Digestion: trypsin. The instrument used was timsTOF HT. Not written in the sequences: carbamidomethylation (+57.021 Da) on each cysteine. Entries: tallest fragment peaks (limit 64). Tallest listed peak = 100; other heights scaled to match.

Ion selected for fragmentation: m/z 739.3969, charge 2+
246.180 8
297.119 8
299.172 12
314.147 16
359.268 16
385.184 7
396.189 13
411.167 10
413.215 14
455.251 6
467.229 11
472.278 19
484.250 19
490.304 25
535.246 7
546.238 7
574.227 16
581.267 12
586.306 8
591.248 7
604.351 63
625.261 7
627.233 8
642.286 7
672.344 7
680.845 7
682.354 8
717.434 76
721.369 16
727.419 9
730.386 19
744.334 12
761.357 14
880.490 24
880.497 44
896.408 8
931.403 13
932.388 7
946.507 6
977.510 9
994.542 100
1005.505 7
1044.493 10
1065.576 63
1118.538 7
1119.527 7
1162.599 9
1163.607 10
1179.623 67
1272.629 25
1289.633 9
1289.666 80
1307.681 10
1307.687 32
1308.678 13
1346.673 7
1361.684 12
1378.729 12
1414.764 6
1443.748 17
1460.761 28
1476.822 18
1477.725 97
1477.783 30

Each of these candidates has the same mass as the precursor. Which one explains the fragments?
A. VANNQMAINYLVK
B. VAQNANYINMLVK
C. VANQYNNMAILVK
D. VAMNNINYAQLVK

B fits best. b and y ions that find a matching peak: 5 for A, 16 for B, 7 for C and 5 for D.

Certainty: high
Fragment assignments: 246.180 [y2], 299.172 [b3], 314.147 [int(AQN)], 359.268 [y3], 385.184 [int(AQNA)], 396.189 [b4-NH3], 413.215 [b4], 467.229 [b5-NH3], 484.250 [b5], 490.304 [y4], 581.267 [b6-NH3], 604.351 [y5], 717.434 [y6], 730.386 [p-H2O^2], 744.334 [b7-NH3], 761.357 [b7], 880.497 [y7], 977.510 [y8-NH3], 994.542 [y8], 1065.576 [y9], 1119.527 [b10], 1162.599 [y10-NH3], 1163.607 [y10-NH3 iso1], 1179.623 [y10], 1307.681 [y11], 1308.678 [y11 iso1], 1361.684 [y12-NH3], 1378.729 [y12], 1477.783 [p]